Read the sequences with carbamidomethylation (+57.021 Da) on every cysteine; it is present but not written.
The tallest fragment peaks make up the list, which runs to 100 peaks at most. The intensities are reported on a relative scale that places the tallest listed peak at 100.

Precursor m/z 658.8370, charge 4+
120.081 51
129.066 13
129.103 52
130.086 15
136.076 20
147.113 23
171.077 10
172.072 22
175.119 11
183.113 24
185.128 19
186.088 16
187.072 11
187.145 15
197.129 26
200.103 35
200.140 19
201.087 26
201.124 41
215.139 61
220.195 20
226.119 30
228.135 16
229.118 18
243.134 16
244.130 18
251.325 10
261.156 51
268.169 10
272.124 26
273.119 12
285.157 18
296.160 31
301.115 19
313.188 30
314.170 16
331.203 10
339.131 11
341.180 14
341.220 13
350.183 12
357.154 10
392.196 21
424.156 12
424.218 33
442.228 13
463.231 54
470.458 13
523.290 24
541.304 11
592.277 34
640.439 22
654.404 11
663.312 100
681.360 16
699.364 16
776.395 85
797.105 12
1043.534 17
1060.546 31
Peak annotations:
  147.113 y1 +K
  261.156 y2 +N
  392.196 y3 +M
  463.231 y4 +A
  592.277 y5 +E
  663.312 y6 +A
  776.395 y7 +I
  1060.546 y10 +GNI
  243.134 b2 +EI
  314.170 b3 +A
  442.228 b4 +Q
  541.304 b5 +V
  699.364 b7 +GT
  129.103 y1-H2O
  130.086 y1-NH3
  244.130 y2-NH3
  296.160 b3-H2O
  424.218 b4-H2O
  523.290 b5-H2O
  681.360 b7-H2O
  215.139 a2
  172.072 internal GN
  183.113 internal IS-H2O
  185.128 internal IA
  186.088 internal AN
  187.072 internal DA
  200.103 internal AQ
  200.140 internal QV-CO
  201.087 internal AE
  201.124 internal IS
  228.135 internal QV
  272.124 internal AEA
  273.119 internal SAN
  285.157 internal QVG
  313.188 internal IAQ
  341.220 internal NII
ID: EIAQVGTISANSDATIGNIIAEAMNK isolated at M+1
Confidence: fairly confident, 90%
Alternatives: EIAQVGTISAN(deam)SDATIGNIIAEAMNK (doubtful, 5%)
Elemental formula: C110H187N31O41S | Theoretical neutral mass: 2630.3221 Da | Share of listed intensity explained: 73% | Backbone bonds with an ion: 13 of 25 | Neutral mass: 2631.319 Da (M+1 peak)

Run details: The proteins had been digested by trypsin. Mass spectrometer: Q Exactive. Fragmentation method: HCD.